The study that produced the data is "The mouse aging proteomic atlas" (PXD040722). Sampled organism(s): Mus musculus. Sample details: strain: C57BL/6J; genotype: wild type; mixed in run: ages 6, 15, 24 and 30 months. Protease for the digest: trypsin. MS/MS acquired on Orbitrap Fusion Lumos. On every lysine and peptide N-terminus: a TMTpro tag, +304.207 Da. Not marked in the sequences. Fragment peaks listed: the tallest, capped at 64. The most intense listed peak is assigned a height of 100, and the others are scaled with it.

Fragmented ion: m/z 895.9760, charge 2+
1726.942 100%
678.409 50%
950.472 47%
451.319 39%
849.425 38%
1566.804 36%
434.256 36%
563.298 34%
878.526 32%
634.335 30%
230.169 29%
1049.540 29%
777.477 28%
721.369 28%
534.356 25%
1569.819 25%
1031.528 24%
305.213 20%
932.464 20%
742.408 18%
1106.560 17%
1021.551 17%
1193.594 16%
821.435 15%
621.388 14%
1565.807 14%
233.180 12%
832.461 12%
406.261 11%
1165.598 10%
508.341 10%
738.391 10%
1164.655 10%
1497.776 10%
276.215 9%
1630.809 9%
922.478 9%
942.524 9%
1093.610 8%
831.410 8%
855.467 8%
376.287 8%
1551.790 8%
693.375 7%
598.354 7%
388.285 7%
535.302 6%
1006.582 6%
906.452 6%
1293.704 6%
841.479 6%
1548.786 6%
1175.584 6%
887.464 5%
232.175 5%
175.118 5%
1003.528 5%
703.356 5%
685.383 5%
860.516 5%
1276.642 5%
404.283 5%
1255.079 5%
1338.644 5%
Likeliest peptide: EEASQTVGSM(+15.99)K
Confidence in the match: 0.99
PTMs: oxidation on M10
Molecular formula: C62[13C]14H129N15[15N]4O27S
Calculated monoisotopic mass: 1789.9377 Da
Cleavages seen: 10 of 10
Organism: Mus musculus
Order not fixed by the main ion series: none
Peak identities:
305.213	intact tag
406.261	a1
434.256	b1
451.319	y1
534.356	y2-CH4SO
535.302	a2
563.298	b2
598.354	y2
621.388	y3-CH4SO
634.335	b3
678.409	y4-CH4SO
685.383	y3
693.375	a4
703.356	b4-H2O
721.369	b4
742.408	y4
777.477	y5-CH4SO
821.435	a5
831.410	b5-H2O
841.479	y5
849.425	b5
878.526	y6-CH4SO
887.464	precursor-NH3(2+)
922.478	a6
932.464	b6-H2O
942.524	y6
950.472	b6
1006.582	y7-CH4SO
1021.551	a7
1031.528	b7-H2O
1049.540	b7
1093.610	y8-CH4SO
1106.560	b8
1164.655	y9-CH4SO
1165.598	a9
1175.584	b9-H2O
1193.594	b9